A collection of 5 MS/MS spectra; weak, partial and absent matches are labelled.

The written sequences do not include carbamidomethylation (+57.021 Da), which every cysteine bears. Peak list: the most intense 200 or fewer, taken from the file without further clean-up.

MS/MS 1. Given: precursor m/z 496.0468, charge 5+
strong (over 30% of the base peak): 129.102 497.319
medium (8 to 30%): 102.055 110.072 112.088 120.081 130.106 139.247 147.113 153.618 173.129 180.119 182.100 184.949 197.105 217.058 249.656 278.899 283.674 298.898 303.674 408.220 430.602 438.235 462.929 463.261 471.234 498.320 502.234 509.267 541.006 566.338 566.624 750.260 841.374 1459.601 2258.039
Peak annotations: nothing assigned
Interpretation: unknown

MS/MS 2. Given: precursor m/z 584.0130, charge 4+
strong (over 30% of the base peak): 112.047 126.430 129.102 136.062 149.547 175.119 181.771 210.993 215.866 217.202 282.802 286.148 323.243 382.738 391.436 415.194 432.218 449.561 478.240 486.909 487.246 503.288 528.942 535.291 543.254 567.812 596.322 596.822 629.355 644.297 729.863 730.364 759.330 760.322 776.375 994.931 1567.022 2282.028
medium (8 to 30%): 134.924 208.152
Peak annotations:
y1 +R: 175.119
y8(2+): 503.288
y9(2+) +E: 567.812
y10(2+) +G: 596.322
b2 +RE: 286.148
b3 +E: 415.194
b4 +Q: 543.254
b5 +T: 644.297
b6 +D: 759.330
y10(2+) iso1: 596.822
b6 iso1: 760.322
Interpretation: REEQTDTS[+79.9663]DGESVTHHIRR - moderate, 65% / REEQTDT[+79.9663]SDGESVTHHIRR - very low, 30%
Taxon: Homo sapiens

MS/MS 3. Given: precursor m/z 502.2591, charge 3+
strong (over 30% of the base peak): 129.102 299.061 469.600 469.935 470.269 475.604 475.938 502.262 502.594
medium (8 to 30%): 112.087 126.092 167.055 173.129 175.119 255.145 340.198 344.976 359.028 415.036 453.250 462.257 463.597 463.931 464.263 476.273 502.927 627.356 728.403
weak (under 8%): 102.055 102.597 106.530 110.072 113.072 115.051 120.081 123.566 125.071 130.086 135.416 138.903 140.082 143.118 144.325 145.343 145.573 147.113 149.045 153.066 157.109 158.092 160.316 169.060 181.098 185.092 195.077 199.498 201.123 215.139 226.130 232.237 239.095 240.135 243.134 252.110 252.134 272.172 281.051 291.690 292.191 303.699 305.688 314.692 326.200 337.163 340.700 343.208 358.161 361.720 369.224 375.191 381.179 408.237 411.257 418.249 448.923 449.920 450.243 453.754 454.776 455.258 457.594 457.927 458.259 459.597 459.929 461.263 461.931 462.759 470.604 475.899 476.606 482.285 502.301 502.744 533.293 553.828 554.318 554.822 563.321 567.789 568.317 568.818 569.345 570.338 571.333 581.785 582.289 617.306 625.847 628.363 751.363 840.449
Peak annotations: nothing assigned
Interpretation: no confident match

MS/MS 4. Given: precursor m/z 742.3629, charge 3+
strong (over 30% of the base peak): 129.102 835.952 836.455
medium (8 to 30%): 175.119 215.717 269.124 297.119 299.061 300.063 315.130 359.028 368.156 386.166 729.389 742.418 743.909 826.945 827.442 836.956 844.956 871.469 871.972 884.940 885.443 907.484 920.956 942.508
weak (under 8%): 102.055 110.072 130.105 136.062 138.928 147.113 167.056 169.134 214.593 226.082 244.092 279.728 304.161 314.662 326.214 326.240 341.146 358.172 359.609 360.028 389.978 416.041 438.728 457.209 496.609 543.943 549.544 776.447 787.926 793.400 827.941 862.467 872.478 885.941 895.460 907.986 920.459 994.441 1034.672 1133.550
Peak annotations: nothing assigned
Interpretation: no confident match

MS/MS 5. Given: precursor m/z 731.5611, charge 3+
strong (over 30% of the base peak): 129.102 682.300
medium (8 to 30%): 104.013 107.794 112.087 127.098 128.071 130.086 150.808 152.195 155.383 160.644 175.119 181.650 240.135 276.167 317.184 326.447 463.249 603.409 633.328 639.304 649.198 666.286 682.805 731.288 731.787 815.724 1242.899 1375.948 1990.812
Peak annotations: nothing assigned
Interpretation: unassigned

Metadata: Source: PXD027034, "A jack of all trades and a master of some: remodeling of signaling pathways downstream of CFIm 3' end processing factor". Taxon: Homo sapiens. Spectra were acquired on Q Exactive HF.